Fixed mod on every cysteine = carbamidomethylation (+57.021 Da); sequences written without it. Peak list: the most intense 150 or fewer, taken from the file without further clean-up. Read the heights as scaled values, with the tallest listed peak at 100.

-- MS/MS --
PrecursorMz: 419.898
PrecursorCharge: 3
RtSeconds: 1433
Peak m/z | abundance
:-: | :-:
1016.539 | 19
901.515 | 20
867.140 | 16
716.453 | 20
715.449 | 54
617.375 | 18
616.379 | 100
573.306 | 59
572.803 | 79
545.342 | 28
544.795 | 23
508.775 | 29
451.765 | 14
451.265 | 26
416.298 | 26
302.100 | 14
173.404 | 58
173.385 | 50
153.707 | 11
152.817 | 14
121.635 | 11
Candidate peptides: {"QLEGDVATGVRL": "probable"}
Mods: none; Monoisotopic mass: 1256.6725 Da; Explained intensity: 38%; Bonds covered: 4 of 11; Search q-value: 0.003; Source protein: Chaperonin GroEL (groL2, A0A0D8FWT3); Species: Ferrimicrobium acidiphilum; Precursor neutral mass: 1256.672 Da; Peptide ends: one end was not made by the enzyme; Order not shown by the fragments: Q1-L2, E3-D5, T8-L12
Ions assigned: 616.379 (y6); 715.449 (y7); 508.775 (y10++); 545.342 (y5); 716.453 (y7 isotope); 1016.539 (y10); 302.100 (internal EGD)

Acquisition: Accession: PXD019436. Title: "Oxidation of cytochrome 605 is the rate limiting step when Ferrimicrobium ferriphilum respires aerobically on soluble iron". Species of origin: Ferrimicrobium acidiphilum DSM 19497. The sample: run type: fraction series; strain: DSM 19497; material: cells; fraction: basic reverse phase fraction 04. The peptides come from proteins digested with trypsin. Mass spectrometer Orbitrap Fusion, fragmentation HCD.